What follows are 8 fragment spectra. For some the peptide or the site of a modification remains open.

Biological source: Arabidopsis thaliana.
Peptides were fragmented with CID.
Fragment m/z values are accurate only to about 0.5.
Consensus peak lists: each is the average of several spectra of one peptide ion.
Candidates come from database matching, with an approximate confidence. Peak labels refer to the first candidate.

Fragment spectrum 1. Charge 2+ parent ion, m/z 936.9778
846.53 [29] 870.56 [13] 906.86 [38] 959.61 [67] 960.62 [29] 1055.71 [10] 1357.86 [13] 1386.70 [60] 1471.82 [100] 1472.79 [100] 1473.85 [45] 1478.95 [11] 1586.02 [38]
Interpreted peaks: b13+ isotope at 1472.79, b13+ at 1471.82, b8+ at 959.61, b8+ isotope at 960.62, b7+ at 846.53, b9-NH3+ at 1055.71
Proposed sequence: (+42.01)-ADVM(+15.99)EQNLLQTAVLNR (60%)

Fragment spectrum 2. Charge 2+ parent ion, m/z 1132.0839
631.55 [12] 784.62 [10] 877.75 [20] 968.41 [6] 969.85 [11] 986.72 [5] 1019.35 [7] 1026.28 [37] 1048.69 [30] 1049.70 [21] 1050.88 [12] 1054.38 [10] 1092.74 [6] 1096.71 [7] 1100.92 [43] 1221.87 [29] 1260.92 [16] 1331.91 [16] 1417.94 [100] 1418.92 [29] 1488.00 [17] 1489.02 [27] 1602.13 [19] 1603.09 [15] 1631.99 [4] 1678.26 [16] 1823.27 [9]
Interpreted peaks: y13+ at 1417.94, y19++ at 1026.28, y13+ isotope at 1418.92, y11+ at 1221.87, y14+ at 1489.02, y7+ at 877.75, y5+ at 631.55, y18++ at 969.85, y17+ at 1823.27
Proposed sequence: IVLDGYNAPVTAGN(+0.98)FVDLVER (98%)
Molecular formula: C102H159N25O33; Backbone bonds with an ion: 8 of 20; Source protein: Peptidyl-prolyl cis-trans isomerase CYP38, chloroplastic (CYP38, Q9SSA5)

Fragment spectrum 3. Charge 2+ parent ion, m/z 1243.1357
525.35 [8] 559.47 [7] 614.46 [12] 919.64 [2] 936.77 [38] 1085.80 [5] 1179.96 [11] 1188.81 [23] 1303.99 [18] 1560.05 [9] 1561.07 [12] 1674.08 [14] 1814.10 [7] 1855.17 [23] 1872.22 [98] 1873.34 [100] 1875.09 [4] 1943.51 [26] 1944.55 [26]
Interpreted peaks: y17+ isotope at 1873.34, y17+ at 1872.22, y17++ at 936.77, y11+ at 1188.81, y17-NH3+ at 1855.17, y12+ at 1303.99, y15+ at 1674.08, b7+ at 614.46, y14+ at 1560.05, b6-H2O+ at 525.35, y5+ at 559.47, b18+ at 1814.10
Proposed sequence: TGSAILAPTNQQDSITSQLNNGVR (90%)
Molecular formula: C102H173N33O39; Backbone bonds with an ion: 7 of 23

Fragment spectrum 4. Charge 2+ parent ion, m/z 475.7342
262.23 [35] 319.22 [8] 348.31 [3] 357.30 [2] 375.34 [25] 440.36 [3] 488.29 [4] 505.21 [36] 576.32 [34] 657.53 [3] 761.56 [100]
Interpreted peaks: y7+ at 761.56, b4+ at 505.21, y2+ at 262.23, b5+ at 576.32, y3+ at 375.34, b2+ at 319.22, b4-NH3+ at 488.29, y3-H2O+ at 357.30
Proposed sequence: (+42.01)-M(+15.99)ESVALSR (99%)
Molecular formula: C38H67N11O15S; Backbone bonds with an ion: 5 of 7; Source protein: 6-phosphogluconate dehydrogenase, decarboxylating 3, chloroplastic (PGD3, Q9FFR3)

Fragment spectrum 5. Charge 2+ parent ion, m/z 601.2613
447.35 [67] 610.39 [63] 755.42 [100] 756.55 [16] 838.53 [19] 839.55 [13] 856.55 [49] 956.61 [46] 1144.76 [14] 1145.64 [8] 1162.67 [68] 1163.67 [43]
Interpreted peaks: b7+ at 755.42, y4+ at 447.35, y5+ at 610.39, b8+ at 856.55, b8-H2O+ at 838.53, b7+ isotope at 756.55
Proposed sequence: M(+15.99)GGTTQYTVNN (90%)
Molecular formula: C48H76N14O20S; Backbone bonds with an ion: 3 of 10; Source protein: Ribulose bisphosphate carboxylase/oxygenase activase, chloroplastic (RCA, P10896)

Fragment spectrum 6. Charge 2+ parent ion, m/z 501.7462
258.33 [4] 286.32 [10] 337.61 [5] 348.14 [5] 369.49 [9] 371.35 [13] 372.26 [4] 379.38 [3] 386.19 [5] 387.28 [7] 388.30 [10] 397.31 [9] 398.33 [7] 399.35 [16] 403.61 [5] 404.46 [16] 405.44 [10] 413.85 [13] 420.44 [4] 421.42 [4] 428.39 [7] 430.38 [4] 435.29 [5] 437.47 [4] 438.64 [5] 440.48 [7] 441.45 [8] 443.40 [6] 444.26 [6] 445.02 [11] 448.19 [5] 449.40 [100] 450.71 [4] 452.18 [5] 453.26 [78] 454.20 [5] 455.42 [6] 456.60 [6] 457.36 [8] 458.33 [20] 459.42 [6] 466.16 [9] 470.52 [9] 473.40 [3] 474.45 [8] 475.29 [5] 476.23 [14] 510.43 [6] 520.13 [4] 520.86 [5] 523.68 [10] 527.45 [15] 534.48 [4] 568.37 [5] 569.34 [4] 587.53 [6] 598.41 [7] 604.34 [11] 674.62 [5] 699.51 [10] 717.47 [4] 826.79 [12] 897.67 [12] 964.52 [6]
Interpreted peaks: y5-H2O+ at 458.33, b4+ at 399.35, b5+ at 527.45, y5+ at 476.23, a4+ at 371.35, b8+ at 826.79, b9+ at 897.67, y6+ at 604.34, b3+ at 286.32, y7-H2O+ at 699.51, y4-NH3+ at 388.30, y4-H2O+ at 387.28, b6+ at 598.41, b5-NH3+ at 510.43, y7+ at 717.47, a3+ at 258.33
Proposed sequence: N(+0.98)GLLQANNAS (99%)
Molecular formula: C40H67N13O17; Backbone bonds with an ion: 6 of 9; Source protein: Hypersensitive-induced response protein 3 (HIR3, Q9SRH6)

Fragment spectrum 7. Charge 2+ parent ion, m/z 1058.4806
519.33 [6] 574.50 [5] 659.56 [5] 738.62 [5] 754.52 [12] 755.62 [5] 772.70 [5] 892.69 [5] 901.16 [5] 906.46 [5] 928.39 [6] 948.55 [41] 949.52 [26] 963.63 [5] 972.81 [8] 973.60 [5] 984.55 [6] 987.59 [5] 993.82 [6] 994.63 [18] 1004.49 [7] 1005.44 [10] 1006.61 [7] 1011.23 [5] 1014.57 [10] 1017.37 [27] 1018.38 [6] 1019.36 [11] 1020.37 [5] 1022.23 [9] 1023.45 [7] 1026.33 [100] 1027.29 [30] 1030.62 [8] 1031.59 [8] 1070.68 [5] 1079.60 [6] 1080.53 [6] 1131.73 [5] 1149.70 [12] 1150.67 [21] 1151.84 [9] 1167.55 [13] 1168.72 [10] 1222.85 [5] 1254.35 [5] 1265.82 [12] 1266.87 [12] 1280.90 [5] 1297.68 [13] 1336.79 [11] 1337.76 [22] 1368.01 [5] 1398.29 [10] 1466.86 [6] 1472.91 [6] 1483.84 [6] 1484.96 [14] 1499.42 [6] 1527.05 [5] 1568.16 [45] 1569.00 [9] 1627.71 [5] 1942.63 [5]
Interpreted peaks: b8-NH3+ at 948.55, y12+ at 1337.76, y13+ at 1484.96, b10+ at 1167.55, y11+ at 1266.87, b10-H2O+ at 1149.70, b10+ isotope at 1168.72, b4+ at 519.33, y13-H2O+ at 1466.86, y6+ at 738.62
Proposed sequence: IEM(+15.99)ELFADTTPNTAEN(+0.98)FR (55%); else IEM(+15.99)ELFADTTPN(+0.98)TAENFR (30%)
The site of the modification is ambiguous.
Source protein: Peptidyl-prolyl cis-trans isomerase CYP18-4 (CYP18-4, Q42406)

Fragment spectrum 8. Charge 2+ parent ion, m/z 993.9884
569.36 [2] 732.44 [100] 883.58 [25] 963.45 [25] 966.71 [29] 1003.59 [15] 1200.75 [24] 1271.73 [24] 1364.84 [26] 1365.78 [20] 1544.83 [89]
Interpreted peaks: b15+ at 1544.83, b9-H2O+ at 966.71, y13+ at 1364.84, b8+ at 883.58, b12+ at 1271.73, b11+ at 1200.75, y13+ isotope at 1365.78, y10+ at 1003.59
Proposed sequence: ISPDPIFLTSEASSVGGFY (90%)
Molecular formula: C92H135N19O30; Backbone bonds with an ion: 6 of 18